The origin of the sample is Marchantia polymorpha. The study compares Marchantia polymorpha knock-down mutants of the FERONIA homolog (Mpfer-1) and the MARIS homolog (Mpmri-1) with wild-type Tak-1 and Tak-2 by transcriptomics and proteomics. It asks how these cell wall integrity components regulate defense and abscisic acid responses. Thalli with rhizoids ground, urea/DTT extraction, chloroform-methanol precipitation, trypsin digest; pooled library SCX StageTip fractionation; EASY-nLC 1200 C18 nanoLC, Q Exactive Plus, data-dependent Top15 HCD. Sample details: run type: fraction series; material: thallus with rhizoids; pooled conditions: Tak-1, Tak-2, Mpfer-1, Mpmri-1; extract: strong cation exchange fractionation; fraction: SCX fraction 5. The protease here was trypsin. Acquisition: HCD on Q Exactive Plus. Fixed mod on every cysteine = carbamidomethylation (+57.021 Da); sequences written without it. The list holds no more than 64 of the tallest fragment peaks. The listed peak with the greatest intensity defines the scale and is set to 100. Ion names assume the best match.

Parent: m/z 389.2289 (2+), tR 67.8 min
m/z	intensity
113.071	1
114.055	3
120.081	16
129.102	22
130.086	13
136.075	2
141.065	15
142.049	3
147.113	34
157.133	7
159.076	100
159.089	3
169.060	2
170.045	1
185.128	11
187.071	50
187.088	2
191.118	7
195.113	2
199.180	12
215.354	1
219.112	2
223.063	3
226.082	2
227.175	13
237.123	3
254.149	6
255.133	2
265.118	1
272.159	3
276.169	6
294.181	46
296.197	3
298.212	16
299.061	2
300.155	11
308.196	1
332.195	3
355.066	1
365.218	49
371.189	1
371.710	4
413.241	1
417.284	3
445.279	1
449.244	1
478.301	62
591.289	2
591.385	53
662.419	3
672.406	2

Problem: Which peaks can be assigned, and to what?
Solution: y1 +K = 147.113; y2 +F = 294.181; y3 +A = 365.218; y4 +L = 478.301; y5 +L = 591.385; y5(2+) = 296.197; y6 +A = 662.419; b2 +DA = 187.071; b3 +L = 300.155; b4 +L = 413.241; y1-H2O = 129.102; y1-NH3 = 130.086; y2-H2O = 276.169; b2-H2O = 169.060; a2 = 159.076; a3 = 272.159; int(AL-CO) = 157.133; int(AL) = 185.128; int(AF-CO) = 191.118; int(LL-CO) = 199.180; int(AF) = 219.112; int(LL) = 227.175; int(ALL) = 298.212; int(LAF) = 332.195; int(LLAF) = 445.279; imm. F = 120.081

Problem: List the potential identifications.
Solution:
#1 DALLAFK - 99%

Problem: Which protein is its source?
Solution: Uncharacterized protein (AXG93_872s1330, A0A176VJR8), residues 99 to 105 (shared; other genes: 14).